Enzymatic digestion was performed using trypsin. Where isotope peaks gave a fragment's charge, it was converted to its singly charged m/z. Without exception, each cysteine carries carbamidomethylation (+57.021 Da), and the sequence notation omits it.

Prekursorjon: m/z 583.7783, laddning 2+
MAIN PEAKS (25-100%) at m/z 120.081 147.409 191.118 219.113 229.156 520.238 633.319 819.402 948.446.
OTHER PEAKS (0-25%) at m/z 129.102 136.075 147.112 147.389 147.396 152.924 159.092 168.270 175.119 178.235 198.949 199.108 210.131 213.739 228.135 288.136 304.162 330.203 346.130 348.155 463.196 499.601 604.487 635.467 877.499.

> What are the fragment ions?
175.119 y1; 304.162 y2; 520.238 y4; 633.319 y5; 819.402 y6; 948.446 y7; 219.113 b2; 348.155 b3; 191.118 a2; 463.196 FEW internal; 120.081 imm. F; 159.092 imm. W

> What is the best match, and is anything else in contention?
{"AFEWLSEER": 0.99}

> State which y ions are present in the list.
y1, y2, y4, y5, y6 and y7.

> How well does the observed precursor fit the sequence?
Error in ppm: +1.4 (calculated m/z 583.7775).